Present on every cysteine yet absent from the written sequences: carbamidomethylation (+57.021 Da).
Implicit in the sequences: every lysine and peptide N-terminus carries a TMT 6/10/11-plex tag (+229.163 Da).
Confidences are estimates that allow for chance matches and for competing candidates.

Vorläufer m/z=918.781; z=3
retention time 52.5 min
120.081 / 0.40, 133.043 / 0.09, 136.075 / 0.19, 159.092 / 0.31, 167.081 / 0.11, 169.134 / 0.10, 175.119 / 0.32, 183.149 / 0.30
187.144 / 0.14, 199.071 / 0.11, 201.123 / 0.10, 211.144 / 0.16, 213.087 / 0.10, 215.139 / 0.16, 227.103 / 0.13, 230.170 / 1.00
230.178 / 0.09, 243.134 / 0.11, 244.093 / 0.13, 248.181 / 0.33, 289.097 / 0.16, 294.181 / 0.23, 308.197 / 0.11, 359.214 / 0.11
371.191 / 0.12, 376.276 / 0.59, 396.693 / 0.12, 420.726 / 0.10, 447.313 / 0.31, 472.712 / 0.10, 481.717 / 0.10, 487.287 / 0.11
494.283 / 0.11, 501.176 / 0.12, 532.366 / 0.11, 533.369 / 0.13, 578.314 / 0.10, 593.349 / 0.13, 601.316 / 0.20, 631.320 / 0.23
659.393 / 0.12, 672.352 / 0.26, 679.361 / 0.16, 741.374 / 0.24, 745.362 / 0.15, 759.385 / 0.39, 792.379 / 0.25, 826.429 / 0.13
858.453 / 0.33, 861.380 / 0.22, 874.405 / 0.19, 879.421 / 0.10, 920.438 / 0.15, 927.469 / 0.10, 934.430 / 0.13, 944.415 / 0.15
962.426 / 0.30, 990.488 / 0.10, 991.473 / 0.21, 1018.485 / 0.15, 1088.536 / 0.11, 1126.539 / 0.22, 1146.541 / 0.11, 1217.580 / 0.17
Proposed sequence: ENQASVCQLTLETLENPEFM(ox)R
Confidence: good, 90%
Other candidates: none
Chemical formula: C113[13C]4H189N30[15N]O41S2
Monoisotopic mass: 2753.3203 Da
Explained intensity: 38%
Backbone bonds with an ion: 8 of 20
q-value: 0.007
Order taken from the database: N2-Q3, L9-M20
Peak labels:
120.081 immonium F
133.043 immonium C(cam)
175.119 y1
230.170 whole tag
359.214 b1
601.316 b3
631.320 y5-CH4SO
672.352 b4
741.374 b5-H2O
745.362 y6-CH4SO
759.385 b5
858.453 b6
874.405 y7-CH4SO
990.488 a7
1018.485 b7
1088.536 y9-CH4SO
1146.541 b8
1217.580 y10-CH4SO

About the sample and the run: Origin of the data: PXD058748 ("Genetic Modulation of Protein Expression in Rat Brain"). Sampled organism(s): Rattus norvegicus. Recorded for this sample: material: whole brain. For digestion, trypsin was used. The mass spectrometer used was Orbitrap Fusion, with HCD as the fragmentation method.